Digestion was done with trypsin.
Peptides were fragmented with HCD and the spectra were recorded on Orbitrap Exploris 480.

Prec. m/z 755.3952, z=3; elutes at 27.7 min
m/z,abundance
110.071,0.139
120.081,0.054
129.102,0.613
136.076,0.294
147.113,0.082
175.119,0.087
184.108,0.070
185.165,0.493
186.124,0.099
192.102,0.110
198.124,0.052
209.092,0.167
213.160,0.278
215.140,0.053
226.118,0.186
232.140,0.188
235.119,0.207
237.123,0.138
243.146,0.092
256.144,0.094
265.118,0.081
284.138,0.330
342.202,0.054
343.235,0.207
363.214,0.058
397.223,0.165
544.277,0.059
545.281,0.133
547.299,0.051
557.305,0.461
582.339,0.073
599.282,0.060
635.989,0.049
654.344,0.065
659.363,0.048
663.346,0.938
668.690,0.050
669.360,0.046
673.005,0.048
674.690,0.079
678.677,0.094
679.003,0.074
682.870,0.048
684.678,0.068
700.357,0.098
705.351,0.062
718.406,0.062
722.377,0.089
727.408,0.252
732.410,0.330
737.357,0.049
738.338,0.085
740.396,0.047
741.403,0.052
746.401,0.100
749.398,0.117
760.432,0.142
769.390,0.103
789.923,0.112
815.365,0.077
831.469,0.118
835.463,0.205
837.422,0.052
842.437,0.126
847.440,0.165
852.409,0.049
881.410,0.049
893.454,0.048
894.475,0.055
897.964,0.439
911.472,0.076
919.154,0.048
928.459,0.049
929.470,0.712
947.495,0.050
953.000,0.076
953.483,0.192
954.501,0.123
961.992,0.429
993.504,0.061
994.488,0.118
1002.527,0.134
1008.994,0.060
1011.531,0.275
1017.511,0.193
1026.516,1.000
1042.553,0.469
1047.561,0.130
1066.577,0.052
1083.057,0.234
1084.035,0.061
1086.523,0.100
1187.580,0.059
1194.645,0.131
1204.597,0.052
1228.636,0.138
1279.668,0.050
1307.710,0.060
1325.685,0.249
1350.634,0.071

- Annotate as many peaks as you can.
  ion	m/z
y1 +R	175.119
y7	760.432
y8 +A	831.469
y13^2	732.410
y14^2 +D	789.923
y15^2 +D	847.440
y16^2 +T	897.964
y17^2 +Q	961.992
y18^2 +E	1026.516
y18^3	684.678
y19^2 +L	1083.057
y19^3	722.377
b2 +VL	213.160
b3 +E	342.202
y17-NH3^2	953.483
y18-H2O^2	1017.511
a2	185.165
prec-H2O^3	749.398
immonium F	120.081

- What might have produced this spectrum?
  VLEQTDDVRFVMAGTGEKLR 99%
Looks chimeric with: GKPWISDGIPIDGR [z=2] - b2 186.124, y2 232.140, y5 557.305, b5 582.339, y7 727.408, y8 842.437, y9 929.470, b9 954.501, y10 1042.553, y11 1228.636, b12 1279.668, y12 1325.685